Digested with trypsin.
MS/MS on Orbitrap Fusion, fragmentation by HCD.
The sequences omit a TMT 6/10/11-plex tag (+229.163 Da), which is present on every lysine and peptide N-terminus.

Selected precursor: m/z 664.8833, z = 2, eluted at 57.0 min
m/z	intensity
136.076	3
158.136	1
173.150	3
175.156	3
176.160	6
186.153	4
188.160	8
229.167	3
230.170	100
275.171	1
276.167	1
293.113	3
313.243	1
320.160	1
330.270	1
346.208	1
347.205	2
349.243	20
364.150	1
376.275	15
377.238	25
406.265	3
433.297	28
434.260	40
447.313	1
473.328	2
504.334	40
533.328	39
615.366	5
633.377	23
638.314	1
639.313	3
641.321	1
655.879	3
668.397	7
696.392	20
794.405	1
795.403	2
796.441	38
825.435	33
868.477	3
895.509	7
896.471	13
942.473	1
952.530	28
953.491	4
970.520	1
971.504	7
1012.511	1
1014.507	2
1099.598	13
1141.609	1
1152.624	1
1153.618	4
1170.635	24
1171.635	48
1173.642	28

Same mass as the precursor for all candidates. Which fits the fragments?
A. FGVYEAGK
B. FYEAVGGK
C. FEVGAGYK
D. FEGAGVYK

FGVYEAGK, labeled A. The b and y ion matches total 14 for A, 6 for B, 4 for C and 4 for D.

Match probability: 99%
Peak annotations:
136.08,immonium Y
230.17,intact tag
293.11,int. YE
320.16,int. GVY
349.24,a1+
364.15,int. YEA
376.28,y1+
377.24,b1+
406.27,a2+
433.30,y2+
434.26,b2+
504.33,y3+
533.33,b3+
615.37,y4-H2O+
633.38,y4+
655.88,prec-H2O++
668.40,a4+
696.39,b4+
796.44,y5+
825.44,b5+
868.48,a6+
895.51,y6+
896.47,b6+
952.53,y7+
953.49,b7+